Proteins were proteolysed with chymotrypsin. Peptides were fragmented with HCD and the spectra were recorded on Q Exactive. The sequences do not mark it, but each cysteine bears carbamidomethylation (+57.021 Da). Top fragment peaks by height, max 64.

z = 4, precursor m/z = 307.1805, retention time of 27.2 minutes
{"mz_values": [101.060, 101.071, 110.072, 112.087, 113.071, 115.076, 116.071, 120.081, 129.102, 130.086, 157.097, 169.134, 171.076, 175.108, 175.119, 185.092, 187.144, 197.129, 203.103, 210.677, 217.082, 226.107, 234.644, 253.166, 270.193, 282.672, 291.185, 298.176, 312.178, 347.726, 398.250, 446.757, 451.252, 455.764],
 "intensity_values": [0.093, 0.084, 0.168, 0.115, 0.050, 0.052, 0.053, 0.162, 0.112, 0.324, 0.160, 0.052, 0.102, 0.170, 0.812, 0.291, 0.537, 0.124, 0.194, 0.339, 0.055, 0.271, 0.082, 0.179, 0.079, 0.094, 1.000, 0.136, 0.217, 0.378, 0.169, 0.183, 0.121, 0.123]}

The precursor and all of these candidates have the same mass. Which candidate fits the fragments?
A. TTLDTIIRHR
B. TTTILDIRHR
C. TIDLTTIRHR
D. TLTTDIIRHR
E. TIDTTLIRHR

A, that is, TTLDTIIRHR. How many b and y ions match? 8 for A, 5 for B, 4 for C, 6 for D and 6 for E.

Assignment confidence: firm, 99%
Assigned peaks: imm H 110.07, imm R-NH3 112.09, a2 175.11, y1 175.12, b2-H2O 185.09, b2 203.10, int DT 217.08, y3 2+ 234.64, int IR 270.19, y4-NH3 2+ 282.67, y4 2+ 291.19, b3-H2O 298.18, y2 312.18, y5 2+ 347.73, y6 2+ 398.25, y7-H2O 2+ 446.76, y3-NH3 451.25, y7 2+ 455.76